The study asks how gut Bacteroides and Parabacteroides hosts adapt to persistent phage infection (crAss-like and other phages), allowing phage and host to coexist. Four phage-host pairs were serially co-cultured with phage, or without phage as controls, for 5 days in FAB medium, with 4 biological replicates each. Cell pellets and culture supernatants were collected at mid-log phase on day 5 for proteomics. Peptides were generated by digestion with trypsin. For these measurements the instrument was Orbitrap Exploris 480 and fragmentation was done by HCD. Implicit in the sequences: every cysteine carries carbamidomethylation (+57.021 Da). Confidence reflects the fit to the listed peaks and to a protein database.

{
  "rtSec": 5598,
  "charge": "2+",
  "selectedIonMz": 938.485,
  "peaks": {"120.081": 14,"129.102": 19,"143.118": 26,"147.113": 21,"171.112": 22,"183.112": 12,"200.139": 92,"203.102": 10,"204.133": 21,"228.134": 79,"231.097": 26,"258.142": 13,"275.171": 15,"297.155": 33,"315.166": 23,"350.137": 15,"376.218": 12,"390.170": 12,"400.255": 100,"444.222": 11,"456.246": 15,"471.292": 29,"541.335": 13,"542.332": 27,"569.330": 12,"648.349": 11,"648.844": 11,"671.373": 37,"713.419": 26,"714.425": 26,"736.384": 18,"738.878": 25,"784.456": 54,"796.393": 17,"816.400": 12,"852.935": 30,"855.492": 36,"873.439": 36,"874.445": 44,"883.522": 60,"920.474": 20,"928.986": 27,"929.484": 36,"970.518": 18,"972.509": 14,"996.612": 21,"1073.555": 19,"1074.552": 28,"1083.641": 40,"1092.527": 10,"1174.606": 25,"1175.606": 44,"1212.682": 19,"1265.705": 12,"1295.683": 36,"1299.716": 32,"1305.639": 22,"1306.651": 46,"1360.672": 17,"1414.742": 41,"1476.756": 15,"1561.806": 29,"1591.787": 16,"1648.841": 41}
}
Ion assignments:
147.113 → y1 +K
204.133 → y2 +G
400.255 → y4 +PV
471.292 → y5 +A
542.332 → y6 +A
671.373 → y7 +E
784.456 → y8 +I
883.522 → y9 +V
996.612 → y10 +I
1083.641 → y11 +S
1212.682 → y12 +E
1299.716 → y13 +S
1414.742 → y14 +D
1561.806 → y15 +F
1648.841 → y16 +S
228.134 → b2 +NL
315.166 → b3 +S
1092.527 → b10
129.102 → y1-H2O
297.155 → b3-H2O
444.222 → b4-H2O
200.139 → a2
929.484 → precursor-H2O²⁺
350.137 → internal SFD
120.081 → immonium F
Putative peptide: NLSFDSESIVIEAAPVGK
Match confidence: near certain, 99%
Modified residues: none; Molecular formula: C83H134N20O29; Calculated monoisotopic mass: 1874.9626 Da; Explained intensity: 52%; Cleavages seen: 15 of 17; Source protein: SRPBCC family protein (DWX27_18225, A0A3E4ILS8); Location: 42-59; Residues the ladder does not order: N1-L2, P15-V16